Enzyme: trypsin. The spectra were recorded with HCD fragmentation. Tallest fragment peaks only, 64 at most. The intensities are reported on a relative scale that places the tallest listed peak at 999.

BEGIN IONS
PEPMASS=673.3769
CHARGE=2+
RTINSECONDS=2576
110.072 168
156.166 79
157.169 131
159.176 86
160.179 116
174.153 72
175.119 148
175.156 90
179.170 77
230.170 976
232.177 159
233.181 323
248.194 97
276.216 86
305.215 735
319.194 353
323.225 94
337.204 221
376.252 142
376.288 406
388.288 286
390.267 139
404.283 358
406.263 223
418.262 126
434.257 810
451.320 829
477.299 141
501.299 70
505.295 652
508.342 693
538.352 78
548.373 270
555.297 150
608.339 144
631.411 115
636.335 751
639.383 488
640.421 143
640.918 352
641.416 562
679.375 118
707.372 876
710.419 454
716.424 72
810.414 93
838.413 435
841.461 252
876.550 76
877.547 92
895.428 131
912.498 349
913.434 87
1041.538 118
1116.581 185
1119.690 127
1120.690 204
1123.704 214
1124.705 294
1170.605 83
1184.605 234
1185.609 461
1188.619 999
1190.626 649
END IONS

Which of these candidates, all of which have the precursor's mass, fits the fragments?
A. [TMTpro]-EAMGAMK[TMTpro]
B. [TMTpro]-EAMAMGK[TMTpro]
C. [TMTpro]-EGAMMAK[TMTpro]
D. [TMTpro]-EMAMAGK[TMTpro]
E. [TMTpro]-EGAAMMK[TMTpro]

The answer is B, [TMTpro]-EAMAMGK[TMTpro].

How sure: high
Fragment annotation:
ion	m/z
y_1+	451.320
y_2+	508.342
y_3+	639.383
y_4+	710.419
y_5+	841.461
y_6+	912.498
b_1+	434.257
b_2+	505.295
b_3+	636.335
b_4+	707.372
b_5+	838.413
b_6+	895.428
a_1+	406.263
a_2+	477.299
a_3+	608.339
a_4+	679.375
a_5+	810.414
cleaved tag	305.215